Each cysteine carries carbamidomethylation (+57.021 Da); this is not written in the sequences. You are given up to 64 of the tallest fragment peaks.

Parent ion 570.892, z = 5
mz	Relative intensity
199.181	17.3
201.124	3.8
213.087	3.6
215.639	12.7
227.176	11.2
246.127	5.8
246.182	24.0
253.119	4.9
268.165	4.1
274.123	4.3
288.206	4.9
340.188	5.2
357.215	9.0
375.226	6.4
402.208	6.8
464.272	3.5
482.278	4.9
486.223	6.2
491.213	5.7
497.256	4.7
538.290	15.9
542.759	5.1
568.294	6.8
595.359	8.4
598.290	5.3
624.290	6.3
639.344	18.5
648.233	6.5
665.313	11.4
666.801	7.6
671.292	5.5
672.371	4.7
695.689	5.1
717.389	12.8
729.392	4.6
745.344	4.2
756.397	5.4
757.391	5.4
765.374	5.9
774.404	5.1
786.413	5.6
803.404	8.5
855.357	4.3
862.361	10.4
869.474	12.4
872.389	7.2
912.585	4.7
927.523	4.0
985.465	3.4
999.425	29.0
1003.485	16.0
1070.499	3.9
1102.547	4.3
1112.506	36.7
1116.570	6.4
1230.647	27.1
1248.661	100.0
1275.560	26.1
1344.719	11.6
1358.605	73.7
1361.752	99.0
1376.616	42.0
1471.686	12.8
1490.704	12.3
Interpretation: CKDDELTHLYTLILRPDQTYEVK, probability 98%
Mods: only the fixed ones
Chemical formula: C126H200N32O41S
Monoisotopic mass: 2849.4269 Da
Share of listed intensity explained: 70%
Cleavages seen: 13 of 22
Precursor neutral mass: 2849.424 Da
Stretches of unproven order: C1-E5, L6-T7, R15-Q18, V22-K23
Peak labels:
y10	1248.661
y11	1361.752
b11-18	1358.605
b11	1376.616
b9	1112.506
b8	999.425
y10-18	1230.647
b10	1275.560
y2	246.182
y5	639.344
int(LI-28)	199.181
y4	538.290
b12-18	1471.686
y11-17	1344.719
int(LI)	227.176
b7	862.361
y3-18	357.215
y9^2+	568.294
b5	648.233
y3	375.226
b8-18^2+	491.213
int(LRPD)	482.278
y11-18^2+	672.371
int(PD)	213.087

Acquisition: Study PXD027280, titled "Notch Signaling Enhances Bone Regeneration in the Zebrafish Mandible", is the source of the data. The sample was sourced from Danio rerio. The proteins underwent trypsin digestion. Instrument | Q Exactive HF. The peak lists were processed by MaxQuant, which moves fragments of known charge to their 1+ m/z.